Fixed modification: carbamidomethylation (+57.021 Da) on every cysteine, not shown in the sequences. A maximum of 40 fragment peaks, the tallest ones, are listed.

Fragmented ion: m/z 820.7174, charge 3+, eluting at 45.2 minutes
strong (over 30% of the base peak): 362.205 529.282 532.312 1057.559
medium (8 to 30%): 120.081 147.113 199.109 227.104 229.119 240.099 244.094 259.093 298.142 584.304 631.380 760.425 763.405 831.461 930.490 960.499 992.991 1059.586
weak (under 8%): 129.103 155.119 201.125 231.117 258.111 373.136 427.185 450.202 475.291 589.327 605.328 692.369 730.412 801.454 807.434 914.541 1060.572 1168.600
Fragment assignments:
* 147.113 = y1
* 362.205 = y3
* 475.291 = y4
* 532.312 = y5
* 631.380 = y6
* 760.425 = y7
* 831.461 = y8
* 960.499 = y9
* 1057.559 = y10
* 529.282 = y10++
* 229.119 = b2
* 129.103 = y1-H2O
* 1168.600 = y11-NH3
* 584.304 = y11-H2O++
* 201.125 = a2
* 199.109 = PE-CO internal
* 227.104 = PE internal
* 240.099 = EQ-H2O internal
* 244.094 = NE internal
* 258.111 = EQ internal
* 259.093 = EE internal
* 298.142 = PEA internal
* 373.136 = NEE internal
* 427.185 = PEAE internal
Sequence: LDVNSNCVNEEQPEAEVGISQK isolated at M+1 (confidence 0.25); alternatively LDVN(+0.98)SNCVNEEQPEAEVGISQK (confidence 0.20); alternatively LDVNSN(+0.98)CVNEEQPEAEVGISQK (confidence 0.20); alternatively LDVNSNCVN(+0.98)EEQPEAEVGISQK (confidence 0.15)

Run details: This sample is of Homo sapiens origin. Proteins were cut into peptides with trypsin. The data were collected using HCD fragmentation.